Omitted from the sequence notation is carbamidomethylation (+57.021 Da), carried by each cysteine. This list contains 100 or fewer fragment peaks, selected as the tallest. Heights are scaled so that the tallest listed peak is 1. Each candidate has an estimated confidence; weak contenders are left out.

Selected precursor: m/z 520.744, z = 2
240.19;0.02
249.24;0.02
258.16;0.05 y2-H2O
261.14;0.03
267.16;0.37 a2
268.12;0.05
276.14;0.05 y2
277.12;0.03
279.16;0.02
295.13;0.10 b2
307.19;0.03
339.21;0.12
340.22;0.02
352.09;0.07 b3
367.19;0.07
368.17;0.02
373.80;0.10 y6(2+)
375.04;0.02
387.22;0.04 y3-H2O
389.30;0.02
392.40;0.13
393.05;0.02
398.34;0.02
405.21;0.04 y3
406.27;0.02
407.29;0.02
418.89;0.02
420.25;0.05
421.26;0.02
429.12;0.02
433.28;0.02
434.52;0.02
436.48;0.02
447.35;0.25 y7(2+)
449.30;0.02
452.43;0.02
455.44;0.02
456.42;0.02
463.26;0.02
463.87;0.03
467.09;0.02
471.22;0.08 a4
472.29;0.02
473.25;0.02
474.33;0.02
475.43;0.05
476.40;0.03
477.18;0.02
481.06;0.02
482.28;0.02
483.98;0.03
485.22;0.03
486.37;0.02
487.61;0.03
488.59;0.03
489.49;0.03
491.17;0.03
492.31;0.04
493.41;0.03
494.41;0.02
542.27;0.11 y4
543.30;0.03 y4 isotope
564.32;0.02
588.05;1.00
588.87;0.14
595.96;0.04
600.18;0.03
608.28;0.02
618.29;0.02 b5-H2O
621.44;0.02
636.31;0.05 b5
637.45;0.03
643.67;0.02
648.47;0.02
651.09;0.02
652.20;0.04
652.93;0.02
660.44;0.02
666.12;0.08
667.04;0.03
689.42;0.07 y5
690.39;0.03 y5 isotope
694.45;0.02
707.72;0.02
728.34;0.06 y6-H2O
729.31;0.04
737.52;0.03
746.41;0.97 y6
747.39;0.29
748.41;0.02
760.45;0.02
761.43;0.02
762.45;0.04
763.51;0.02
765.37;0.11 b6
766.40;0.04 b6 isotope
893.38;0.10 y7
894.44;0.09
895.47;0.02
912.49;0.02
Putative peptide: FFGFHEEK (confident)
Mods: none | Monoisotopic mass: 1039.4763 Da | Matched intensity: 43% | Backbone bonds with an ion: 6 of 7 | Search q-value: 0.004 | Protein: Translation initiation factor IF-2 (infB, Q5ZZV6) | Protein's organism: Mesomycoplasma hyopneumoniae | Residues the ladder does not order: E7-K8

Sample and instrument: The study's record names Mesomycoplasma hyopneumoniae 232 and Mycoplasma feriruminatoris. The digest was prepared with trypsin. Acquired on LTQ Orbitrap Velos with CID. Expect fragment mass errors of up to 0.5 m/z.